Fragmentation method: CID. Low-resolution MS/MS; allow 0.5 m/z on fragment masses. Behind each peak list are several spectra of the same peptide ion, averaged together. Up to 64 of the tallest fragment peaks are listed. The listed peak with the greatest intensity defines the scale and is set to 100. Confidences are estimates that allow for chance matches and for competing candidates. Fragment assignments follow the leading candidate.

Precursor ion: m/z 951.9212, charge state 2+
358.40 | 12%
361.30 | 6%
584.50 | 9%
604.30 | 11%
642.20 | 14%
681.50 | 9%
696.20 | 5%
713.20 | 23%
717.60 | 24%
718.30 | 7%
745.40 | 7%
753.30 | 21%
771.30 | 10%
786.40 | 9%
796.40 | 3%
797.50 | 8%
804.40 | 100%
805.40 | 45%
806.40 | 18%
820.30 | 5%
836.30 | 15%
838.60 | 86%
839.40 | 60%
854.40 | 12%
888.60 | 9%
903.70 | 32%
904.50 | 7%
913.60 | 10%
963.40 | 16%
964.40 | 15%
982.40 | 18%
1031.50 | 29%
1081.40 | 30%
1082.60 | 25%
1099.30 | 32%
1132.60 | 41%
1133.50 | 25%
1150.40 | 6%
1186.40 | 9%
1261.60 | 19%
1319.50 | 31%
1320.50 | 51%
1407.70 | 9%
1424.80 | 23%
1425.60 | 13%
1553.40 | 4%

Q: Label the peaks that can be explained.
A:
  361.30 y3
  604.30 y5
  642.20 b5
  713.20 y12^2+
  717.60 y6
  753.30 b6-18
  771.30 b6
  786.40 y7-18
  804.40 y7
  805.40 y7 M+1
  854.40 b7-18
  903.70 y8
  982.40 b8-18
  1031.50 y9
  1081.40 b9-18
  1082.60 b9-18 M+1
  1099.30 b9
  1132.60 y10
  1133.50 y10 M+1
  1186.40 b10
  1261.60 y11
  1407.70 y12-17
  1424.80 y12

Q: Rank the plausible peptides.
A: EGYEYETQVSIENDAR (almost certain, 99%)

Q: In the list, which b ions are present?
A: b5, b6, b9 and b10.

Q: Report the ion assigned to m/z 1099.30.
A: At m/z 1099.30: b9, corresponding to the first 9 residues (EGYEYETQV), charge 1+.

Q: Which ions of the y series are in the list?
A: y3, y5, y6, y7, y8, y9, y10, y11 and y12.